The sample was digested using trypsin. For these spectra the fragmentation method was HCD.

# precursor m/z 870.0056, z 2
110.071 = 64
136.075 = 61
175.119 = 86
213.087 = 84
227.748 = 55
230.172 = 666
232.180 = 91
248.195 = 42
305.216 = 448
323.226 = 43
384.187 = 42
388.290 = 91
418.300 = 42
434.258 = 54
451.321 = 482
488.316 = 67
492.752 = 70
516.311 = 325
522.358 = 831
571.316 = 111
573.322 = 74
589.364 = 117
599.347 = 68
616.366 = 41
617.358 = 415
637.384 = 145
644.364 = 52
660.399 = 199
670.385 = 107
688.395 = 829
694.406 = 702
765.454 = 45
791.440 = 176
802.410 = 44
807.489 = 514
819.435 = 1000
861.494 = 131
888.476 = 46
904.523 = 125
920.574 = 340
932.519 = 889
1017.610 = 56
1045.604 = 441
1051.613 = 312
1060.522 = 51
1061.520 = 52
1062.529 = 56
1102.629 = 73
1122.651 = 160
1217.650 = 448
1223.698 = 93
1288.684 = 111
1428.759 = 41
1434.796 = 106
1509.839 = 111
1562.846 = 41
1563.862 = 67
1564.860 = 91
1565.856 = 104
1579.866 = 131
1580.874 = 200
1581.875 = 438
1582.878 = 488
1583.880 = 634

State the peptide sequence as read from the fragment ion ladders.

The precursor ion (m/z 870.0056, charge 2+) has a neutral mass of 1737.997 Da.

Take water plus a proton (19.018) as the start and read the y series from the C-terminus:
y1 451.321: +432.303 = K(+304.21)
y2 522.358: +71.037 = A
y3 637.384: +115.026 = D
y4 694.406: +57.022 = G
y5 807.489: +113.083 = L/I
y6 920.574: +113.085 = L/I
y7 1051.613: +131.039 = M
y8 1122.651: +71.038 = A
y9 1223.698: +101.047 = T
Intact peptide (MH+) less the final y ion: 515.31 = a gap, perhaps N + P, after taking off the terminal +304.21

Reading the b ions from the N-terminus, with a proton (1.007) as the start:
b2 516.311: +515.304 = a gap, perhaps N + P, after taking off the terminal +304.21
b3 617.358: +101.047 = T
b4 688.395: +71.037 = A
b5 819.435: +131.040 = M
b6 932.519: +113.084 = L/I
b7 1045.604: +113.085 = L/I
b8 1102.629: +57.025 = G
b9 1217.650: +115.021 = D
b10 1288.684: +71.034 = A
Delta mass, final b ion to full peptide (MH+ minus water): 432.31 = K(+304.21)

Reading, N- to C-terminus: (515.304 Da)TAMLLGDAK[+304.2071] (unresolved stretches are given as masses). L = Leu or Ile.

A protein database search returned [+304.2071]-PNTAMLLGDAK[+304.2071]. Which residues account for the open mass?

515.304: [+304.2071]-PN, 515.303 by calculation
The whole peptide comes to 1737.994 Da, against 1737.997 measured.

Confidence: almost certain, 99%
Marked peaks: {"305.216": "intact tag", "451.321": "y1+", "488.316": "a2+", "516.311": "b2+", "522.358": "y2+", "589.364": "a3+", "599.347": "b3-H2O+", "617.358": "b3+", "637.384": "y3+", "660.399": "a4+", "670.385": "b4-H2O+", "688.395": "b4+", "694.406": "y4+", "791.440": "a5+", "802.410": "b5-NH3+", "807.489": "y5+", "819.435": "b5+", "861.494": "precursor-NH3++", "904.523": "a6+", "920.574": "y6+", "932.519": "b6+", "1017.610": "a7+", "1045.604": "b7+", "1051.613": "y7+", "1102.629": "b8+", "1122.651": "y8+", "1217.650": "b9+", "1223.698": "y9+", "1288.684": "b10+"}